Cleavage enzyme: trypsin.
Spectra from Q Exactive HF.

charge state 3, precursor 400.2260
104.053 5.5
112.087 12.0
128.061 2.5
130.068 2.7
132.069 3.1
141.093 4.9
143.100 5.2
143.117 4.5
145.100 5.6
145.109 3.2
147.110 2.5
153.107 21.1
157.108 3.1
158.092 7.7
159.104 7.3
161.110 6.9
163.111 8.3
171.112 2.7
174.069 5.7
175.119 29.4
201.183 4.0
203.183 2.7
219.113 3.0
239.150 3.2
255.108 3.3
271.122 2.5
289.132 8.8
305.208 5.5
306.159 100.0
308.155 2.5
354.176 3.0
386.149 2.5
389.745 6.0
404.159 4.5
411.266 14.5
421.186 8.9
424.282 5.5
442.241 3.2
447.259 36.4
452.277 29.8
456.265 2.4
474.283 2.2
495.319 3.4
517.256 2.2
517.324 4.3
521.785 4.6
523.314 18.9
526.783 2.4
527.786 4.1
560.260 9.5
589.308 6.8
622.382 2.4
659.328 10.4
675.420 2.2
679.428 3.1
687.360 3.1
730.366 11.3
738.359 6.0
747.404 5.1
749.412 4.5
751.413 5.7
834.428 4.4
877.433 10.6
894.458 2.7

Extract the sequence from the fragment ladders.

Precursor m/z 400.2260 at 3+ works out to 1197.656 Da neutral mass.

Starting from water plus a proton (19.018), the y series reads from the C-terminus:
y1 175.119: +156.101 = R
y2 306.159: +131.040 = M
y3 421.186: +115.027 = D
y ion 747.404: +326.218 = residues left unassigned
From the last y ion to the whole peptide (MH+): 451.26 = F with the terminal +304.21

With a proton (1.007) as the starting point, the b ladder from the N-terminus reads:
b1 452.277: +451.270 = F with the terminal +304.21
b2 523.314: +71.037 = A
b3 622.382: +99.068 = V

Given the precursor mass, the b ion at 622.382 and the y ion at 421.186 break bonds that are 156.10 apart: R

matched_peptide = (itraq8)-FAVRDMR; calculated_mass = 1197.660 Da.

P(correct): 99%
Identified fragments:
- y1+, 175.119
- y2+, 306.159
- y3+, 421.186
- y6+, 747.404
- b1+, 452.277
- b2+, 523.314
- b3+, 622.382
- b4++, 389.745
- b5++, 447.259
- y1-H2O+, 157.108
- y1-NH3+, 158.092
- y2-NH3+, 289.132
- y3-NH3+, 404.159
- y4-NH3+, 560.260
- y5-NH3+, 659.328
- y6-NH3+, 730.366
- a1+, 424.282
- a2+, 495.319
- int AV-CO, 143.117
- int AV, 171.112
- int AVRD, 442.241
- immonium M, 104.053
- immonium R-NH3, 112.087